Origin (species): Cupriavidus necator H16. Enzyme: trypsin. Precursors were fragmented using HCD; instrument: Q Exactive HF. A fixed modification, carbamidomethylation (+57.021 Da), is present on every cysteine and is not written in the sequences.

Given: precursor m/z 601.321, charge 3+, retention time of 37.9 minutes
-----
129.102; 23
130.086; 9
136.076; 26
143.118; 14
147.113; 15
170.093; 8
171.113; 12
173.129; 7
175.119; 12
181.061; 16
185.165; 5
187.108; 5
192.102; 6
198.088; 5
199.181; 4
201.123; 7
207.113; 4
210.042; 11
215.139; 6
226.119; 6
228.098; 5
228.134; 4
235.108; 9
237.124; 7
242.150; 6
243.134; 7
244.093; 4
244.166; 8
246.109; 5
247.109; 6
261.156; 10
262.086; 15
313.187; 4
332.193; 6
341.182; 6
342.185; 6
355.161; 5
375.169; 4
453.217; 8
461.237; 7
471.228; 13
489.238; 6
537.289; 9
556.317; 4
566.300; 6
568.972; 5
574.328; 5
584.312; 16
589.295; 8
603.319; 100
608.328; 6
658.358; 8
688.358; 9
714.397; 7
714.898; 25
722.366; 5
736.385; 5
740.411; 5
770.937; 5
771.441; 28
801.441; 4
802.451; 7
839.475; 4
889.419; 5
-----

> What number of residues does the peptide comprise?
15 amino acid residues.

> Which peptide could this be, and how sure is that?
NM[Oxidation]LIDRELLVQEANK 0.99

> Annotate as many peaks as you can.
y1-H2O+ at 129.102, y1+ at 147.113, b2+ at 262.086, b4-NH3+ at 471.228, y2+ at 261.156, y1-NH3+ at 130.086, y6+ at 688.358, y5+ at 589.295, y12++ at 714.397, y4+ at 461.237, y3+ at 332.193, y13++ at 770.937, b2-CH4SO+ at 198.088, y7+ at 801.441, b3+ at 375.169

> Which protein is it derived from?
peptidylprolyl isomerase (H16_A1514, Q0KBH5), residues 60 to 74.

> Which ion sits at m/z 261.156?
The peak at m/z 261.156 is y2+: the last 2 residues (NK), charge 1+.